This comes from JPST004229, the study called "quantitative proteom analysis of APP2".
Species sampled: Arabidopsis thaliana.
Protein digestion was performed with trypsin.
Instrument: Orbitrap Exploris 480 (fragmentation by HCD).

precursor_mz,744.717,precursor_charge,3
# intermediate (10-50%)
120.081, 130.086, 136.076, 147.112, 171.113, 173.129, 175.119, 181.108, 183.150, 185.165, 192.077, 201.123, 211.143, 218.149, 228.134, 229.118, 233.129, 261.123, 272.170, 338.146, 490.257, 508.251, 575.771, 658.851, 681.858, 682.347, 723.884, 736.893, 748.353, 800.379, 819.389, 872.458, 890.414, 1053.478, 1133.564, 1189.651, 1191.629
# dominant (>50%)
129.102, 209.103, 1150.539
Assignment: AHEAVKPYM[Oxidation]PTVEEVVAFAK - probable, 90%
Modified residues: oxidation on M9; Theoretical neutral mass: 2231.1296 Da; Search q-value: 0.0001; Organism: Arabidopsis thaliana; Residues whose order the peaks leave open: A1-H2, A4-V5, K6-M9, P10-F18
Fragment ions:
120.081 F immonium
129.102 y1-H2O
130.086 y1-NH3
136.076 Y immonium
147.112 y1
181.108 a2
201.123 y2-NH3
209.103 b2
218.149 y2
338.146 b3
508.251 b5
1189.651 y11